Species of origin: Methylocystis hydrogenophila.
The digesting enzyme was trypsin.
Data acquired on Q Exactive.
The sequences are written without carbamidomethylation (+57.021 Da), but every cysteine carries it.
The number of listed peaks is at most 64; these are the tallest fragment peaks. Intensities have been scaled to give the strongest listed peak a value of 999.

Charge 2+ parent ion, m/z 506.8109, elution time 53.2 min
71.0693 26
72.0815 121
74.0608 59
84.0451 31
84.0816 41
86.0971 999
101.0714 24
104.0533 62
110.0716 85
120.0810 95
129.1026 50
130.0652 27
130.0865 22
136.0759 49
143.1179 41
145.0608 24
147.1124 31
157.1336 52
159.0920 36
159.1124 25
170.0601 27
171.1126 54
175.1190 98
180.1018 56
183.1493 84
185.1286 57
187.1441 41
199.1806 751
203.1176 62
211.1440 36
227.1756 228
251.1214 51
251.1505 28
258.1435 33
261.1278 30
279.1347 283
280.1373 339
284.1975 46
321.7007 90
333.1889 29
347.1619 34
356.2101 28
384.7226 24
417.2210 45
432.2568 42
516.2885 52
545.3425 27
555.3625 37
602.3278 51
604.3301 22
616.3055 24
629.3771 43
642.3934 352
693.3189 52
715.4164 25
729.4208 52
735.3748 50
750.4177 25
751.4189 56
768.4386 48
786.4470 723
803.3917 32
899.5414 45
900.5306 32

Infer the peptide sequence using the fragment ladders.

Precursor m/z 506.8109 at 2+ works out to 1011.607 Da neutral mass.

y ladder (C-terminus first), start = water + proton (19.018):
y1 175.1190: +156.1012 = R
y3 333.1889: +158.0699 = tentatively A + S, or G + T, order unknown
y4 432.2568: +99.0679 = V
y5 545.3425: +113.0857 = L/I
y6 642.3934: +97.0509 = P
y7 729.4208: +87.0274 = S
y8 786.4470: +57.0262 = G
Difference between MH+ and the last y ion: 226.17 = maybe L/I + L/I

Reading the b ions from the N-terminus, with a proton (1.007) as the start:
b2 227.1756: +226.1683 = maybe L/I + L/I
b3 284.1975: +57.0219 = G

These singly charged ions give only part of the sequence: [226.1683]GSPLV[158.0699]R. Read L as L or I.

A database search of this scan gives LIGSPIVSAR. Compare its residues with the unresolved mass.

226.1683 = LI (calculated 226.168)
158.0699 = SA (calculated 158.069)
Peptide mass: 1011.608 Da (calculated).

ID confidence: 0.99
Matched peaks: {"Imm-V": 72.08, "Imm-L/I": 86.10, "int(IG-CO)": 143.12, "int(GS)": 145.06, "int(IG)": 171.11, "y1": 175.12, "int(PI-CO)": 183.15, "a2": 199.18, "int(PI)": 211.14, "b2": 227.18, "int(IGS)": 258.14, "b3": 284.20, "y6²⁺": 321.70, "y3": 333.19, "y7-H2O²⁺": 356.21, "y8-H2O²⁺": 384.72, "y4": 432.26, "y5": 545.34, "y6": 642.39, "y7": 729.42, "y8-H2O": 768.44, "y8": 786.45}